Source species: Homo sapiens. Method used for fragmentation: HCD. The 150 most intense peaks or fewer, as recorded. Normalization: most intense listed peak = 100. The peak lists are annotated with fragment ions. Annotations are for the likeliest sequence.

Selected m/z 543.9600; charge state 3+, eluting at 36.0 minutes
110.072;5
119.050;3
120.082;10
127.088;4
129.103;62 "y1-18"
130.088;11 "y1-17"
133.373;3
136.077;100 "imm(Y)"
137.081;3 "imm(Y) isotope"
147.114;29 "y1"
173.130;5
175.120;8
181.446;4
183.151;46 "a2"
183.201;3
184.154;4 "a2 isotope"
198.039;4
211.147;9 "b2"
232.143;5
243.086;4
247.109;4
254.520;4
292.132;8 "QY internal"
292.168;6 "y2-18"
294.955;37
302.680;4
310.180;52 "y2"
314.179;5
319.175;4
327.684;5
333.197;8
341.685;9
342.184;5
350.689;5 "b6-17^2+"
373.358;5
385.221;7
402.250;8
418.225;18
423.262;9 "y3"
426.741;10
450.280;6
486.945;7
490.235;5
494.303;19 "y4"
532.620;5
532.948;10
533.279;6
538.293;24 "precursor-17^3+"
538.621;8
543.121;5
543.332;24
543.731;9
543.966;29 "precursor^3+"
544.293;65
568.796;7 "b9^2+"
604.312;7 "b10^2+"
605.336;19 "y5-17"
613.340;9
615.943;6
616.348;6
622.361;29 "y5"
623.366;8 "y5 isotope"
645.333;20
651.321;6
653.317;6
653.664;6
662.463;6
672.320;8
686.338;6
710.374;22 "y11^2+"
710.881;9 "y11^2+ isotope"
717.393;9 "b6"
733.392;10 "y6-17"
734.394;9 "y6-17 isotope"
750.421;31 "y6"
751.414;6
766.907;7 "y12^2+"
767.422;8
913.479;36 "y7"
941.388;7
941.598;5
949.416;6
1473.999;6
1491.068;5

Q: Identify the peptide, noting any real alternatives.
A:
#1 PIKYSQYQQAIYK [90%]

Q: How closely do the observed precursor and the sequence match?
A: A theoretical m/z of 543.9594 puts the error at +1.2 ppm.

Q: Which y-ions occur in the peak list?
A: y1, y2, y3, y4, y5, y6, y7, y11 and y12.

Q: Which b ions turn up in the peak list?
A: b2, b6, b9 and b10.

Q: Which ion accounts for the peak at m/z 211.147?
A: mz=211.147; ion=b2; description=the first 2 residues (PI), charge 1+